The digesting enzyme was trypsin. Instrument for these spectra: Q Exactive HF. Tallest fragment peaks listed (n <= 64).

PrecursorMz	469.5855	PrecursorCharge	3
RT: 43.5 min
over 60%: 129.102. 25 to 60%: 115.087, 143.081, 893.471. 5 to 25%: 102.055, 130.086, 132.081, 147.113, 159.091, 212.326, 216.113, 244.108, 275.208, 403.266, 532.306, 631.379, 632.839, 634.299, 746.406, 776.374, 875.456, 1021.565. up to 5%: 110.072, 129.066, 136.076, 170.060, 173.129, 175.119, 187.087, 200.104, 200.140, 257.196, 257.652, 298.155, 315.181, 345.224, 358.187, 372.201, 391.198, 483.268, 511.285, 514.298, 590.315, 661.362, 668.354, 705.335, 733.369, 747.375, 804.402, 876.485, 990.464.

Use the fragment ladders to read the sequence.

The neutral mass of the precursor (m/z 469.5855, 3+) is 1405.735 Da.

Reading from the C-terminal end, the y series starts at water plus a proton (19.018):
y1 147.113: +128.095 = K
y2 275.208: +128.095 = K
y(n) 403.266: +128.058 = tentatively Q, or A + G, order unknown
y(n) 532.306: +129.040 = E
y(n) 631.379: +99.073 = V
y(n) 746.406: +115.027 = D
y(n) 893.471: +147.065 = F
y(n) 1021.565: +128.094 = K
Taking the last y ion from MH+ leaves 385.18 = a gap of unknown composition

Beginning at a proton (1.007), read the b ions from the N-terminus:
b2 143.081: +142.074 = a mass that would fit A + A
b3 200.104: +57.023 = G
b(n) 776.374: +576.270 = a gap of unknown composition

Joining the ladders at b 200.104 and y 1021.565: 186.08 = W

These singly charged ions give only part of the sequence: (142.074 Da)GWKFDVE(128.058 Da)KK.

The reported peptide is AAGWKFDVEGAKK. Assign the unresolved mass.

AA accounts for the 142.074 gap (calc. 142.074).
GA accounts for the 128.058 gap (calc. 128.059).
Whole peptide: calculated 1405.735 Da, measured 1405.735.

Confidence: 99%
Fragment matches:
* 102.055 = E immonium
* 115.087 = a2
* 129.066 = AG internal
* 129.102 = y1-H2O
* 130.086 = y1-NH3
* 143.081 = b2
* 147.113 = y1
* 159.091 = W immonium
* 200.104 = b3
* 200.140 = AK internal
* 216.113 = GW-CO internal
* 244.108 = GW internal
* 257.196 = y2-H2O
* 257.652 = y5-H2O^2
* 275.208 = y2
* 315.181 = WK internal
* 372.201 = GWK internal
* 391.198 = KFD internal
* 403.266 = y4
* 511.285 = y9^2
* 514.298 = y5-H2O
* 532.306 = y5
* 631.379 = y6
* 632.839 = y11^2
* 668.354 = y12^2
* 746.406 = y7
* 776.374 = b7
* 893.471 = y8
* 1021.565 = y9